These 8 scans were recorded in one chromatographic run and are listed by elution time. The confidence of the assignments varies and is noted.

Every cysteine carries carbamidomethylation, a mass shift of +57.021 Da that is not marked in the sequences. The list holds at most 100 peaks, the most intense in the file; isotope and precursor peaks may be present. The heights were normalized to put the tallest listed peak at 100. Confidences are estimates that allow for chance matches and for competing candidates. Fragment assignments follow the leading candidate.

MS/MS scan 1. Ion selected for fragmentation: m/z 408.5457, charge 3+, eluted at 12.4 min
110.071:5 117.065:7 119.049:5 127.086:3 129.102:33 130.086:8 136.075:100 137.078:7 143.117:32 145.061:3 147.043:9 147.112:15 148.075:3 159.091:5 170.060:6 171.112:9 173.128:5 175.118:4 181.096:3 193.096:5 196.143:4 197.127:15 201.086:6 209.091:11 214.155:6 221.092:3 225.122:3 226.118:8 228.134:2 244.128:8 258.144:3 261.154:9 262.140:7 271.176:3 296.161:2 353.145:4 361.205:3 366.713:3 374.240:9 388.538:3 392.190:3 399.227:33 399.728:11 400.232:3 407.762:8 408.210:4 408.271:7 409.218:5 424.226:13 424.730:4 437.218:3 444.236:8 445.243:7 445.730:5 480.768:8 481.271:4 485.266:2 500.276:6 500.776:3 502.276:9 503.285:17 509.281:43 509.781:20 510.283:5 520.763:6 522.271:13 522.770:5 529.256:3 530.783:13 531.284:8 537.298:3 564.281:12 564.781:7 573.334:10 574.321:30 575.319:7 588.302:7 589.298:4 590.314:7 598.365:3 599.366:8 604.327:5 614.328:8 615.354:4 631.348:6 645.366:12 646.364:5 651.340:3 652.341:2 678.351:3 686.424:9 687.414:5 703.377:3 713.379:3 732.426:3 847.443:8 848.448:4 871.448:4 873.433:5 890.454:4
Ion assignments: none made
Candidate sequences: unidentified

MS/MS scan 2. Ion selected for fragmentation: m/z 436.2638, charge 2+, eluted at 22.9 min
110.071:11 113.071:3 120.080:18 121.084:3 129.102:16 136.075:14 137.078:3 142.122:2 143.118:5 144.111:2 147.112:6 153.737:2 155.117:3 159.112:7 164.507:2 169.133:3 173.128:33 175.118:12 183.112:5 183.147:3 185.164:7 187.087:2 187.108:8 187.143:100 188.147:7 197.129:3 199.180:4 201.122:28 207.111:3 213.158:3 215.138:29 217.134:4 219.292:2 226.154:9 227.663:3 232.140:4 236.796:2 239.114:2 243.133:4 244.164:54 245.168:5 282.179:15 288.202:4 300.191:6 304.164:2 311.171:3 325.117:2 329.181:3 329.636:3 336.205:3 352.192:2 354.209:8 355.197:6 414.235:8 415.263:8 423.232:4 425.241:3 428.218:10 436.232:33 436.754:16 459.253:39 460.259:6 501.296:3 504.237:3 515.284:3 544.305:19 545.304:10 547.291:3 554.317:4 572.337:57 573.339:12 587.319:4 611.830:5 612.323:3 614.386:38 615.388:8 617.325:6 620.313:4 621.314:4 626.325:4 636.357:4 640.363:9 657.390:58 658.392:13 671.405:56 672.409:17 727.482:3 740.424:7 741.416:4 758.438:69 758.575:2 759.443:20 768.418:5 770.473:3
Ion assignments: 147.11 y1 +K, 244.16 y2 +P, 415.26 y3 +K(+43.01), 544.31 y4 +E, 657.39 y5 +L, 770.47 y6 +L, 215.14 b2 +TL, 129.10 y1-H2O, 226.15 y2-H2O, 640.36 y5-NH3, 197.13 b2-H2O, 354.21 b6-H2O++, 187.14 a2, 414.24 LEK(+43.01) internal, 188.15 a2 M+1, 245.17 y2 M+1, 545.30 y4 M+1, 658.39 y5 M+1
Candidate sequences:
* TLLEK(+43.01)PK - high

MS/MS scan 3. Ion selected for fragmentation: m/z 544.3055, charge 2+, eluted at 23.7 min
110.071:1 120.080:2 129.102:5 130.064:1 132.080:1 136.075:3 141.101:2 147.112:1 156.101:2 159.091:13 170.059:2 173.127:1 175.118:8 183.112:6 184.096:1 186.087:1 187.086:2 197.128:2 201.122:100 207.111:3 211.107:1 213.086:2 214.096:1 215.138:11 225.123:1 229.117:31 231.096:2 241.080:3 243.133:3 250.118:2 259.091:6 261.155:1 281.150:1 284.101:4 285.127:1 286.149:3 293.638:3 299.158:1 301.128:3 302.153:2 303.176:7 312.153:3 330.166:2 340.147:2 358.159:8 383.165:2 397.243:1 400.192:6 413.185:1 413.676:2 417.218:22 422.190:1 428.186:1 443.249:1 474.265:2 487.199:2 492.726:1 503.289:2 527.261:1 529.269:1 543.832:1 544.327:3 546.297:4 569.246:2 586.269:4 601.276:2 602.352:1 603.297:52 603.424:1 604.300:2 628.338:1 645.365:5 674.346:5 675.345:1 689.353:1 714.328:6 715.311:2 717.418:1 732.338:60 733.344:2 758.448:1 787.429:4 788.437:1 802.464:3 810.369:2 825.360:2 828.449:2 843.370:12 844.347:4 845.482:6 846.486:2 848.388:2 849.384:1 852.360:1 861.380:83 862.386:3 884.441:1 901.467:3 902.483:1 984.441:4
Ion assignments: 147.11 y1 +K, 261.16 y2 +N, 546.30 y4 +NK(+43.01), 645.37 y5 +V, 758.45 y6 +L, 845.48 y7 +S, 243.13 b2 +EL, 330.17 b3 +S, 443.25 b4 +L, 129.10 y1-H2O, 529.27 y4-NH3, 628.34 y5-NH3, 828.45 y7-NH3, 225.12 b2-H2O, 312.15 b3-H2O, 215.14 a2, 846.49 y7 M+1
Candidate sequences:
* ELSLVNK(+43.01)NK - low

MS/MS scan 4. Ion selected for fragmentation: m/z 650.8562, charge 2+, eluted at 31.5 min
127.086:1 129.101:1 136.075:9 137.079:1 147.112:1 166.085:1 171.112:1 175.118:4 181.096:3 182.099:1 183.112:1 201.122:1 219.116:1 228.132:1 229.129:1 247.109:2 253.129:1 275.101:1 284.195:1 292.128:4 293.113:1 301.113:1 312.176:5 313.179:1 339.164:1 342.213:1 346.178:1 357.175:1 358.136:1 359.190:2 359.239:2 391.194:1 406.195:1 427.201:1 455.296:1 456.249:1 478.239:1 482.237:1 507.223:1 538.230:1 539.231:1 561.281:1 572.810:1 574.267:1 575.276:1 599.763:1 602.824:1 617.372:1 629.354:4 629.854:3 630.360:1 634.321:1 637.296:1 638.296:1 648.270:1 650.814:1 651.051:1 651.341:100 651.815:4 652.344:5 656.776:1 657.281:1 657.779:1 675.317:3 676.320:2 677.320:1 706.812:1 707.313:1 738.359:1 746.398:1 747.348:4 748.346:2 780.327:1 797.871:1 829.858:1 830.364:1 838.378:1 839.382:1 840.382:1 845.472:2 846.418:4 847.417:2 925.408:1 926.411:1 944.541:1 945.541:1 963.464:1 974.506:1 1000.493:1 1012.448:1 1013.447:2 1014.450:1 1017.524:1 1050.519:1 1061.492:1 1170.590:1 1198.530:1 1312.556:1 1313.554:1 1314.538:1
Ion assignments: 147.11 y1 +K, 359.19 y3 +PD, 561.28 y5 +TT, 747.35 y7 +GE, 846.42 y8 +V, 1017.52 y9 +K(+43.01), 171.11 b2 +LG, 284.20 b3 +I, 455.30 b4 +K(+43.01), 129.10 y1-H2O, 1000.49 y9-NH3, 1170.59 y11-NH3, 748.35 y7 M+1, 847.42 y8 M+1
Candidate sequences:
* LGIK(+43.01)VGETTPDK - low

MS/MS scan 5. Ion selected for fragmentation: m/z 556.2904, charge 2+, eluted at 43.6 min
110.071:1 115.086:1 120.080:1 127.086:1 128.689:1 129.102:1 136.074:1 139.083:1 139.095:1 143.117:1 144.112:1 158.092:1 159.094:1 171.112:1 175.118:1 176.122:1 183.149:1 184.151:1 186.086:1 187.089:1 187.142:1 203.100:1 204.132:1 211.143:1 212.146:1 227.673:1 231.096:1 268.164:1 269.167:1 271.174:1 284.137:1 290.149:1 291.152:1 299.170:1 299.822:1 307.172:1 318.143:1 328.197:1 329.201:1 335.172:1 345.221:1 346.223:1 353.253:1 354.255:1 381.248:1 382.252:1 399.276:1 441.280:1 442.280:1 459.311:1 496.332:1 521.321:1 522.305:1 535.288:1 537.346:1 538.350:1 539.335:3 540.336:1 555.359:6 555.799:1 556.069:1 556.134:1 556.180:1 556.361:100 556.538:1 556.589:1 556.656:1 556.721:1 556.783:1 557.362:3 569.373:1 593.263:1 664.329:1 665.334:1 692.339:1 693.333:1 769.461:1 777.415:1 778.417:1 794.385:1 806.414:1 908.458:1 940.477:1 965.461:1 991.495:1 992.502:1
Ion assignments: 204.13 y2 +GK, 535.29 y5 +SLM, 940.48 y8 +YLE, 335.17 b2 +K(+43.01)Y, 664.33 b5 +LES, 777.42 b6 +L, 908.46 b7 +M, 965.46 b8 +G, 129.10 y1-H2O, 318.14 b2-NH3, 144.11 a1, 307.17 a2, 136.07 Imm-Y, 665.33 b5 M+1, 778.42 b6 M+1
Candidate sequences:
* K(+43.01)YLESLMGK - high

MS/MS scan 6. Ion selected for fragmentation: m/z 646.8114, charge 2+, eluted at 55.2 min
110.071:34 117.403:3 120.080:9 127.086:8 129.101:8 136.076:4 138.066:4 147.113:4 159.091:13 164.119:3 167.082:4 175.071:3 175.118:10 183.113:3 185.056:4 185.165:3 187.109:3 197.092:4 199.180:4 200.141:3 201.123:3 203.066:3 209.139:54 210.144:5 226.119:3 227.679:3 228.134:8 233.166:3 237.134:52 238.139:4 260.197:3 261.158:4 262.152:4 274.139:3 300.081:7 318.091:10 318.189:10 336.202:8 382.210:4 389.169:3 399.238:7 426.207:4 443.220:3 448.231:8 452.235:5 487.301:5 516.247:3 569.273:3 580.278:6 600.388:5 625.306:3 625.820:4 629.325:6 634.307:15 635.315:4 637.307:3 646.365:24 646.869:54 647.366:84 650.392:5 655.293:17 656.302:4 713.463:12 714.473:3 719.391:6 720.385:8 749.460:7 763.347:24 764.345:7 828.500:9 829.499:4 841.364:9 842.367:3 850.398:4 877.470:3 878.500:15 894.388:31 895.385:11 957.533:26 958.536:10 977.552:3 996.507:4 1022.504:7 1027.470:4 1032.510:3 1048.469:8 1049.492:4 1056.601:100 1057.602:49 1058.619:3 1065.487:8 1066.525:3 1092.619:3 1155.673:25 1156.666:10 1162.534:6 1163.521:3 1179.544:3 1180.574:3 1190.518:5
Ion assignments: 175.12 y1 +R, 262.15 y2 +S, 448.23 y3 +W, 634.31 y4 +W, 763.35 y5 +E, 894.39 y6 +M, 1065.49 y7 +K(+43.01), 1179.54 y8 +N, 228.13 b2 +IN, 399.24 b3 +K(+43.01), 516.25 b7++, 1048.47 y7-NH3, 382.21 b3-NH3, 200.14 a2, 159.09 Imm-W, 635.32 y4 M+1, 764.35 y5 M+1, 895.39 y6 M+1
Candidate sequences:
* INK(+43.01)MEWWSR - high

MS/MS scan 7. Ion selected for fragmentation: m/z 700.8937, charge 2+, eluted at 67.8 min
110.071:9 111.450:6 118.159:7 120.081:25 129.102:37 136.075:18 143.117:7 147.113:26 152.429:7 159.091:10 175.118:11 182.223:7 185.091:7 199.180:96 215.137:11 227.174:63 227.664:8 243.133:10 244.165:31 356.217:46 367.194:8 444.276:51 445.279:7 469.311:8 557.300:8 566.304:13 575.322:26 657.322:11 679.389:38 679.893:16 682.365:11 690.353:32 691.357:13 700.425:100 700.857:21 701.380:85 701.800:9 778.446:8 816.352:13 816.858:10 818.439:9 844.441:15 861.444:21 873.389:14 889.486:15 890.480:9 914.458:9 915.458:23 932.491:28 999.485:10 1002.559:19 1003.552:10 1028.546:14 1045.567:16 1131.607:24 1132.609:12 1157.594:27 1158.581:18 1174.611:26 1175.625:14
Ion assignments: 147.11 y1 +K, 444.28 y4 +PSL, 575.32 y5 +M, 690.35 y6 +D, 861.44 y7 +K(+43.01), 932.49 y8 +A, 1045.57 y9 +L, 1174.61 y10 +E, 227.17 b2 +LI, 356.22 b3 +E, 129.10 y1-H2O, 915.46 y8-NH3, 1028.55 y9-NH3, 1157.59 y10-NH3, 199.18 a2, 185.09 PS internal, 215.14 IE-CO internal, 243.13 IE internal, 445.28 y4 M+1, 691.36 y6 M+1
Candidate sequences:
* LIELAK(+43.01)DMPSLK - high

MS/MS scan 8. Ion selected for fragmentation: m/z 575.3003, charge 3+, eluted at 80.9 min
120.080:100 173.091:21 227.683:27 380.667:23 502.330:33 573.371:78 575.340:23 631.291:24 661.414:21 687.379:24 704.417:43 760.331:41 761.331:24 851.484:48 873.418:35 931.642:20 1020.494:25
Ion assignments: 502.33 y4, 573.37 y5 +A, 704.42 y6 +M, 851.48 y7 +F, 173.09 b2 +TA, 631.29 b6, 760.33 b7 +E, 873.42 b8 +I, 1020.49 b9 +F, 687.38 y6-NH3, 120.08 Imm-F, 761.33 b7 M+1
Candidate sequences:
* TAMNVNEIFMAIAK(+43.01)K - moderate
* TAMNVNEIFMAIAKK(+43.01) - very low
Same sequence; the site is what is uncertain.

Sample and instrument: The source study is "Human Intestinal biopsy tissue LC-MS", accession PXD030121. Sample source (organism): Homo sapiens. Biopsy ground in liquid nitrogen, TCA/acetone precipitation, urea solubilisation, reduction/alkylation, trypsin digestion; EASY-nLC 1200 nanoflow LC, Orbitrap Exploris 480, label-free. The sample: material: colon biopsy tissue; clinical group: severe ulcerative colitis; treatment: none (no infliximab history). Proteolysis: trypsin. MS2 spectra: HCD, acquired on Orbitrap Exploris 480.